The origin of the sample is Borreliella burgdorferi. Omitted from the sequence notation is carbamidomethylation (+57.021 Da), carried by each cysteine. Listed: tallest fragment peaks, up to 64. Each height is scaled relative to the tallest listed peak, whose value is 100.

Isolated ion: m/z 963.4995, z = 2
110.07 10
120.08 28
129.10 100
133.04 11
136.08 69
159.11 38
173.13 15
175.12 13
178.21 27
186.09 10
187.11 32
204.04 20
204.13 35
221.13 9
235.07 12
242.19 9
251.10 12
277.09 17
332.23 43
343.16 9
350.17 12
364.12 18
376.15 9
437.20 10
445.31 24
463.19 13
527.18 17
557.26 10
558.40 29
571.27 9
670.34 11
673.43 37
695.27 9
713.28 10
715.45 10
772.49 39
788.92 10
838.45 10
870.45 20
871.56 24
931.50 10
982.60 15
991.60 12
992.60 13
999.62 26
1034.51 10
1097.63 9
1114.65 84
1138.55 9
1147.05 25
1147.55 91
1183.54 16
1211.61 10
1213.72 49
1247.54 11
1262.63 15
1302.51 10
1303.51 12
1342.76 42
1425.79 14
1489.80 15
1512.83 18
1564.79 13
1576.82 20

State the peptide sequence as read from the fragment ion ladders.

Taking the precursor at m/z 963.4995 with its charge of 2+, we get a neutral mass of 1924.984 Da.

y fragments, read from the C-terminus, starting with one water and one proton (19.018):
y2 204.13: +185.11 = perhaps G + K (order unknown)
y3 332.23: +128.10 = K
y4 445.31: +113.08 = L/I
y5 558.40: +113.09 = L/I
y6 673.43: +115.03 = D
y7 772.49: +99.06 = V
y8 871.56: +99.07 = V
y9 999.62: +128.06 = Q
y10 1114.65: +115.03 = D
y11 1213.72: +99.07 = V
y12 1342.76: +129.04 = E
y13 1489.80: +147.04 = M(+15.99)
y14 1576.82: +87.02 = S
From the last y ion up to MH+: 349.17 = an open gap

Beginning at a proton (1.007), read the b ions from the N-terminus:
b2 187.11: +186.10 = perhaps S + V (order unknown)
b3 350.17: +163.06 = Y
b4 437.20: +87.03 = S
b6 713.28: +276.08 = perhaps E + M(+15.99) (order unknown)

Reading, N- to C-terminus: (186.10 Da)YSM[Oxidation]EVDQVVDLLK(185.11 Da) (unresolved stretches are given as masses). Any L could be I.

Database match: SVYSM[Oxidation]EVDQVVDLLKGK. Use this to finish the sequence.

The gap of 186.10 is SV, calculated 186.100.
The gap of 185.11 is GK, calculated 185.116.
The whole peptide comes to 1924.982 Da, against 1924.984 measured.

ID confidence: confident
Assigned peaks: y(1)-H2O = 129.10 | imm Y = 136.08 | a(2) = 159.11 | b(2) = 187.11 | y(2) = 204.13 | internal-SM[Oxidation] = 235.07 | internal-LK = 242.19 | internal-YS = 251.10 | internal-M[Oxidation]E = 277.09 | y(3) = 332.23 | internal-VDQ = 343.16 | b(3) = 350.17 | internal-SM[Oxidation]E = 364.12 | internal-M[Oxidation]EV = 376.15 | b(4) = 437.20 | y(4) = 445.31 | internal-SM[Oxidation]EV = 463.19 | internal-YSM[Oxidation]E = 527.18 | y(5) = 558.40 | y(6) = 673.43 | b(6)-H2O = 695.27 | b(6) = 713.28 | y(7) = 772.49 | y(14)++ = 788.92 | y(15)-CH4SO++ = 838.45 | y(15)++ = 870.45 | y(8) = 871.56 | precursor-CH4SO++ = 931.50 | y(9)-NH3 = 982.60 | y(9) = 999.62 | y(10)-NH3 = 1097.63 | y(10) = 1114.65 | y(11) = 1213.72 | y(12) = 1342.76 | y(13)-CH4SO = 1425.79 | y(13) = 1489.80 | y(14)-CH4SO = 1512.83 | y(14) = 1576.82